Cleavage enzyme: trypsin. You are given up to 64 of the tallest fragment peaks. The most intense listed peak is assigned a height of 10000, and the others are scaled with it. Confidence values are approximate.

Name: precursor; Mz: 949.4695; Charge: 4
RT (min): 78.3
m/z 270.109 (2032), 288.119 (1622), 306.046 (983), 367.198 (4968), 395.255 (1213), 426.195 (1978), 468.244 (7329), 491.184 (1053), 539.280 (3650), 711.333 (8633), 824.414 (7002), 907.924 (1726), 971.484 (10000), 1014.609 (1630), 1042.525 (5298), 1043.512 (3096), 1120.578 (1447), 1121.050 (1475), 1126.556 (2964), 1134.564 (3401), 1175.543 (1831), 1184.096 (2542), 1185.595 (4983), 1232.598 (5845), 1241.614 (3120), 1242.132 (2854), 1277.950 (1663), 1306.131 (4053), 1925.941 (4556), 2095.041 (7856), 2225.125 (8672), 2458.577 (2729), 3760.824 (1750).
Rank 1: EGTVGLITYMRTDSTRISNTAVDEAAAFIDQTYGK 90%
Chemical formula: C163H260N44O58S; Precursor mass error: +0.5 ppm; Explained intensity: 58%; Bonds covered: 11 of 34; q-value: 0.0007; Order not fixed by the main ion series: E1-T3, V4-A21, D30-Q31, Y33-K35
Fragment matches: b3-H2O 270.109 | b3 288.119 | y3 367.198 | b5-H2O 426.195 | y4 468.244 | b6-H2O 539.280 | y6 711.333 | y7 824.414 | y8 971.484 | y9 1042.525 | b21++ 1134.564 | b22++ 1184.096 | b23-H2O++ 1232.598 | b23++ 1241.614 | b24++ 1306.131